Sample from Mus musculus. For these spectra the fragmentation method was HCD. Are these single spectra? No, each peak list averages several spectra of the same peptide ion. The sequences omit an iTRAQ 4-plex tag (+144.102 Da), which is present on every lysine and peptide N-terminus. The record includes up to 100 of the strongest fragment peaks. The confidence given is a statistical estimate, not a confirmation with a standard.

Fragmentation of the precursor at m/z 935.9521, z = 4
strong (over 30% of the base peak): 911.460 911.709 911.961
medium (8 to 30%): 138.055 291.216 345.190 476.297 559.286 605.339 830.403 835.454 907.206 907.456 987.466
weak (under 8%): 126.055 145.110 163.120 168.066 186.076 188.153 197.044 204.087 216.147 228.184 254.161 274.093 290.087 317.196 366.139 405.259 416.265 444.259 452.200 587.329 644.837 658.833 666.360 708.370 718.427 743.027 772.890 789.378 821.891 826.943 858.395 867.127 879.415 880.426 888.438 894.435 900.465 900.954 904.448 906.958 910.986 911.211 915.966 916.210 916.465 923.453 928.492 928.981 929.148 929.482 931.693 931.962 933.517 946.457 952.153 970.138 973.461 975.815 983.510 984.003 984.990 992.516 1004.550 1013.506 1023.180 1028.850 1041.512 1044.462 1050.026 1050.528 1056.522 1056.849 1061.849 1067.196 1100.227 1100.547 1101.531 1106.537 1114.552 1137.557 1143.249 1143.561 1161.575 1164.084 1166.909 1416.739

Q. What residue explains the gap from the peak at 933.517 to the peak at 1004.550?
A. It works out to 71.033, which fits alanine (A) (residue mass 71.037).

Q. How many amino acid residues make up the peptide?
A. It has 31 residues.

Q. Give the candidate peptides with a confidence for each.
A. AEVDTES(+79.97)GEKVEDQGEPRPSLDAGSAIEANK [highly likely, 90%]; alternatively AEVDT(+79.97)ESGEKVEDQGEPRPSLDAGSAIEANK [less likely, 5%]
These differ only in where the modification sits.

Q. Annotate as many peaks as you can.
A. y1 (291.216), y2 (405.259), y3 (476.297), y4 (605.339), y5 (718.427), y8 (933.517), y9 (1004.550), y13 (1416.739), y15++ (835.454), y17++ (928.492), y18++ (992.516), y19++ (1050.026), y20++ (1114.552), y21++ (1164.084), y22+++ (867.127), y24+++ (929.148), b1 (216.147), b2 (345.190), b3 (444.259), b4 (559.286), b6 (789.378), y4-H2O (587.329), y15-NH3++ (826.943), y18-H2O++ (983.510), y18-NH3++ (984.003), y19-NH3++ (1041.512), b7-H3PO4 (858.395), b9-H3PO4 (1044.462), b10-H3PO4++ (658.833), b11-H3PO4++ (708.370), b12-H3PO4++ (772.890), b13-H3PO4++ (830.403), b14-H3PO4++ (894.435), b16-H3PO4++ (987.466), a1 (188.153), a2 (317.196), a3 (416.265), p-H3PO4++++ (911.460), p-NH3++++ (931.693), int(PRPSLD) (666.360), cleaved tag (145.110), p-H3PO4++++ isotope (911.709), p-H3PO4++++ 2nd isotope (911.961), y17++ isotope (928.981), y24+++ isotope (929.482), y19++ isotope (1050.528)

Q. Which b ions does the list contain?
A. b1, b2, b3, b4 and b6.

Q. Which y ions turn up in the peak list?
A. y1, y2, y3, y4, y5, y8, y9, y13, y15, y17, y18, y19, y20, y21, y22 and y24.